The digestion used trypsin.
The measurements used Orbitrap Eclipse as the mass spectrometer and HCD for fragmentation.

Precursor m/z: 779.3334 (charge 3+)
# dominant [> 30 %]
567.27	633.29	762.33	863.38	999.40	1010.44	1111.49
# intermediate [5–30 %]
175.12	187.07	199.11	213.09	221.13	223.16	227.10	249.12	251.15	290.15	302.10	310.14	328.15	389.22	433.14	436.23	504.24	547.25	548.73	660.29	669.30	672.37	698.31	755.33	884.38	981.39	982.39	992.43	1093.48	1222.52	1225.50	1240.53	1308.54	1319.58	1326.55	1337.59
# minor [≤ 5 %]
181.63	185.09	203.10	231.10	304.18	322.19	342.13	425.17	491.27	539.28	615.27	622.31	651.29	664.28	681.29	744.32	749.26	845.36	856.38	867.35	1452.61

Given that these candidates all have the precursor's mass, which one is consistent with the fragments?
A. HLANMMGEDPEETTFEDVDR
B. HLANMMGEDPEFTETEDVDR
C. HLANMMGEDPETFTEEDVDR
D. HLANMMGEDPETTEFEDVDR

(C)

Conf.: firm, 99%
Explained peaks: 999.40 b9 | 863.38 y7 | 1010.44 y8 | 1111.49 y9 | 762.33 y6 | 633.29 y5 | 567.27 b5 | 698.31 b6 | 884.38 b8 | 227.10 PE internal | 1337.59 y11 | 669.30 y11^2 | 660.29 y11-H2O^2 | 1225.50 b11 | 310.14 PET-H2O internal | 504.24 y4 | 175.12 y1 | 389.22 y3 | 251.15 b2 | 1308.54 b12-H2O | 328.15 PET internal | 755.33 b7 | 1240.53 y10 | 436.23 b4 | 221.13 TF-CO internal | 199.11 PE-CO internal | 302.10 GED internal | 1093.48 y9-H2O | 223.16 a2 | 1326.55 b12 | 187.07 GE internal | 1222.52 y10-H2O | 1319.58 y11-H2O | 290.15 y2 | 547.25 y9-H2O^2 | 982.39 b9-NH3 | 433.14 MGED internal | 548.73 b10^2 | 992.43 y8-H2O | 981.39 b9-H2O | 213.09 DP internal | 249.12 TF internal | 342.13 EDP internal | 231.10 ET internal | 304.18 b3-H2O | 744.32 y6-H2O | 1452.61 y12 | 615.27 y5-H2O | 322.19 b3 | 845.36 y7-H2O | 185.09 DP-CO internal | 539.28 a5 | 681.29 b6-NH3 | 856.38 a8 | 867.35 b8-NH3 | 203.10 ET-CO internal